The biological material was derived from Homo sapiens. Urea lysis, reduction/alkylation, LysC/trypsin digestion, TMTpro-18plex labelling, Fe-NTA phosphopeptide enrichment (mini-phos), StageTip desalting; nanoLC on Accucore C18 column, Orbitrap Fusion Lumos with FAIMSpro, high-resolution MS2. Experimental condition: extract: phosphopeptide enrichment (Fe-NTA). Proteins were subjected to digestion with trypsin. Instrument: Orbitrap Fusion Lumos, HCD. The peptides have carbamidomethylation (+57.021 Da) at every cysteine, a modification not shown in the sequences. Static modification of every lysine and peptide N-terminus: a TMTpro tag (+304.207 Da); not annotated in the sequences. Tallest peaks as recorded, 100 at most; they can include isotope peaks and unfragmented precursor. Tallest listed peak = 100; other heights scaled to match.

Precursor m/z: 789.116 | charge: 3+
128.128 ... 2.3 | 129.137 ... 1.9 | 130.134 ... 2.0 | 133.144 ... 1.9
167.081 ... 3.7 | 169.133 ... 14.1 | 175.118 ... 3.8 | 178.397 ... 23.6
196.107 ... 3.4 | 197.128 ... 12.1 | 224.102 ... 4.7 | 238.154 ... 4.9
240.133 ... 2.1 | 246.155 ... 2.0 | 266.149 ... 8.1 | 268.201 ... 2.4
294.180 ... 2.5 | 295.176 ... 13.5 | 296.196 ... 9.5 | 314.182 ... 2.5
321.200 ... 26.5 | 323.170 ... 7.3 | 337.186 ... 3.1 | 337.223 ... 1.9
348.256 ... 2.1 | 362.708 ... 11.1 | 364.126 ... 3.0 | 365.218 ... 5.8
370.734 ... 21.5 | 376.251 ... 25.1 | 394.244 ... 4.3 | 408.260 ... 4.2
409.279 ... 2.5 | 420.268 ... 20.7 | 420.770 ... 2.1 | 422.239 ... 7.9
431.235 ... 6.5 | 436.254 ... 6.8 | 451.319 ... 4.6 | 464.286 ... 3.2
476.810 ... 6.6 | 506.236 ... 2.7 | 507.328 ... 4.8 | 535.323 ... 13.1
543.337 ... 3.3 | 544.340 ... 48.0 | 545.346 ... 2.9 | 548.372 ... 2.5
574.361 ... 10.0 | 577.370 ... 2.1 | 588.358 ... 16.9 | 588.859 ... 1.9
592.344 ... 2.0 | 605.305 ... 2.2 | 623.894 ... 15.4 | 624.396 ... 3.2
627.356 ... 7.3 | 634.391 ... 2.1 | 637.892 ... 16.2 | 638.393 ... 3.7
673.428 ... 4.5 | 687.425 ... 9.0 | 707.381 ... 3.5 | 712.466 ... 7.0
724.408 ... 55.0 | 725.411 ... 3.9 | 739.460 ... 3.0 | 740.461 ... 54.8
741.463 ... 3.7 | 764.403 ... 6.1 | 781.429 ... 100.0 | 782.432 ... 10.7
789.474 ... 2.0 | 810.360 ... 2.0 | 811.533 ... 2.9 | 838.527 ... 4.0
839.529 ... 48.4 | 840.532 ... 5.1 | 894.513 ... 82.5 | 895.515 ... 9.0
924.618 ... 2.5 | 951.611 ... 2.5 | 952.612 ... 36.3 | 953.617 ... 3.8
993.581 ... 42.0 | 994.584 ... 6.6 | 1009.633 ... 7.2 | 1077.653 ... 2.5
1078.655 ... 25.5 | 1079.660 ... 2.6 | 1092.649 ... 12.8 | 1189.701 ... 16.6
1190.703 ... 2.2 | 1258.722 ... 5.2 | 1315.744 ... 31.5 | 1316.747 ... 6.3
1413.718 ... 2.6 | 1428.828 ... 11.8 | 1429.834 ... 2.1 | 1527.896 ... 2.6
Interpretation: APAPVVLGS(+79.97)PVVLGPPVGQAR (confidence 0.99)
Bonds covered: 16 of 20
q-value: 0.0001
Fragment annotation:
* 128.128 = reporter ion
* 129.137 = reporter ion
* 130.134 = reporter ion
* 133.144 = reporter ion
* 169.133 = PV-CO internal
* 175.118 = y_1
* 197.128 = PV internal
* 246.155 = y_2
* 266.149 = PAP internal
* 294.180 = PPV internal
* 296.196 = PVV internal
* 314.182 = y_6²⁺
* 348.256 = a_1
* 362.708 = y_7²⁺
* 364.126 = S(+79.97)PV internal
* 365.218 = PAPV internal
* 376.251 = b_1
* 409.279 = PVVL internal
* 431.235 = y_4
* 464.286 = PAPVV internal
* 544.340 = b_3
* 545.346 = b_3 13C
* 577.370 = PAPVVL internal
* 627.356 = y_6
* 707.381 = y_7-NH3
* 712.466 = a_5
* 724.408 = y_7
* 725.411 = y_7 13C
* 740.461 = b_5
* 741.463 = b_5 13C
* 764.403 = y_8-NH3
* 781.429 = y_8
* 782.432 = y_8 13C
* 811.533 = a_6
* 839.529 = b_6
* 840.532 = b_6 13C
* 894.513 = y_9
* 895.515 = y_9 13C
* 924.618 = a_7
* 952.612 = b_7
* 953.617 = b_7 13C
* 993.581 = y_10
* 994.584 = y_10 13C
* 1009.633 = b_8
* 1078.655 = b_9-H3PO4
* 1079.660 = b_9-H3PO4 13C
* 1092.649 = y_11
* 1189.701 = y_12
* 1190.703 = y_12 13C
* 1258.722 = y_13-H3PO4
* 1315.744 = y_14-H3PO4
* 1316.747 = y_14-H3PO4 13C
* 1413.718 = y_14
* 1428.828 = y_15-H3PO4
* 1429.834 = y_15-H3PO4 13C
* 1527.896 = y_16-H3PO4